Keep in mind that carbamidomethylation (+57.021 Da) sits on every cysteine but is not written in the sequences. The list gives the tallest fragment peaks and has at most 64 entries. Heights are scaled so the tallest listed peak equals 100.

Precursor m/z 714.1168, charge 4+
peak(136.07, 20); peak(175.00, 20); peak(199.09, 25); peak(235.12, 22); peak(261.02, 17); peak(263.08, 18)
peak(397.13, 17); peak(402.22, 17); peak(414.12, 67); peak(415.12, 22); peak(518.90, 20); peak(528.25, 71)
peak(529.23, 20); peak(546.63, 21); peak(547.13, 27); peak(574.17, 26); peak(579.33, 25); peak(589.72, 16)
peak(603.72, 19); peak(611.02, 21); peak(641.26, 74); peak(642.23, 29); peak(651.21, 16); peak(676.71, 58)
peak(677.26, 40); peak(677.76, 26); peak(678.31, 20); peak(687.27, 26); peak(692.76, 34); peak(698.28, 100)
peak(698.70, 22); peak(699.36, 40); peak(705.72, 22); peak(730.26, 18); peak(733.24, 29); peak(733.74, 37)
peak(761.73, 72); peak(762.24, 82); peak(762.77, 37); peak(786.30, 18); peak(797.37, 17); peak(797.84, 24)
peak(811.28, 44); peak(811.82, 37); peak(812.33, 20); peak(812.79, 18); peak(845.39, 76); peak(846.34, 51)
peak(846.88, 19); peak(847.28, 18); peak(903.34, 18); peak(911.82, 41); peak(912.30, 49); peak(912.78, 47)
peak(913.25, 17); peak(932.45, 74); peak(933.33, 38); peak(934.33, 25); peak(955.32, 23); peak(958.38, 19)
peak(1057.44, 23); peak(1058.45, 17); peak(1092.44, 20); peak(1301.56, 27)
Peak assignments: 175.00 y1, 414.12 y4, 528.25 y5, 698.28 y7, 845.39 y8, 932.45 y9, 687.27 y19+++, 955.32 b8, 1092.44 b9, 546.63 b9++, 603.72 b10++, 676.71 b11++, 733.74 b12++, 762.24 b13++, 811.28 b14++, 912.30 b16++, 397.13 y4-NH3, 641.26 y6 or b5, 903.34 b16-NH3++ or b16-H2O++, 415.12 y4 isotope, 529.23 y5 isotope, 846.34 y8 isotope, 933.33 y9 isotope
Peptide: IREELPGCHIM(ox)LGVSNVSFGLNPAAR, probability 0.99
Modified residues: oxidation on M11
Chemical formula: C123H201N37O37S2
Monoisotopic mass: 2852.4426 Da
Bond coverage: 15 of 25
Protein match: Methionine synthase (Tery_1073, Q116Y2)
Species: Trichodesmium erythraeum

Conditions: Sample source (organism): Trichodesmium erythraeum IMS101. Conditions of this sample: strain: IMS101. The protease here was trypsin. Instrument used: Orbitrap Fusion. Expect fragment mass errors of up to 0.5 m/z.